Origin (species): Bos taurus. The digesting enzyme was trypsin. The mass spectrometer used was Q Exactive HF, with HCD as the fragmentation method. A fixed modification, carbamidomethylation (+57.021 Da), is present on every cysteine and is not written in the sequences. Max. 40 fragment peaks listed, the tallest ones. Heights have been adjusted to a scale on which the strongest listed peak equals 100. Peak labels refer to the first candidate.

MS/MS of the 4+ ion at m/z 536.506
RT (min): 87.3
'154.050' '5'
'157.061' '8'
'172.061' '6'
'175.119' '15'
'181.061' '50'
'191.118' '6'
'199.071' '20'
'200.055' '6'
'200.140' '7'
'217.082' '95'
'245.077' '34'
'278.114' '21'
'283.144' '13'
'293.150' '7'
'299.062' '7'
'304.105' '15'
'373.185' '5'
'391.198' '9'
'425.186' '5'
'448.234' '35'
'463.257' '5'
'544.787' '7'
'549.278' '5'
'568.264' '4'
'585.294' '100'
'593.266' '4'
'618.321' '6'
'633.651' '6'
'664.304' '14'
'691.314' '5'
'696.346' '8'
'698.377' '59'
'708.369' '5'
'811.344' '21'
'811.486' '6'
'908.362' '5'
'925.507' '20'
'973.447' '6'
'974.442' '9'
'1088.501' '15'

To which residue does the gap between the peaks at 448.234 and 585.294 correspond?
With a residue mass of 137.059, histidine (H) matches the gap of 137.060.

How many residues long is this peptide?
A total of 17 residues.

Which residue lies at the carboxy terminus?
Arginine, symbol R.

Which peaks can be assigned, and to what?
175.119,y1
217.082,a2
245.077,b2
278.114,YN internal
293.150,y4++
391.198,YNL internal
448.234,y3
463.257,y7++
544.787,y8++
568.264,y4-NH3
585.294,y4
618.321,y9++
633.651,y15+++
698.377,y5
925.507,y7

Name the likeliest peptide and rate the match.
DEDARYSAFYNLLHCLR
ID confidence: confident

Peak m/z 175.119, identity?
m/z 175.119 is y1: the last residue (R), charge 1+.

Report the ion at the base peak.
The peak at m/z 585.294 comes from y4, that is, the last 4 residues (HCLR), charge 1+.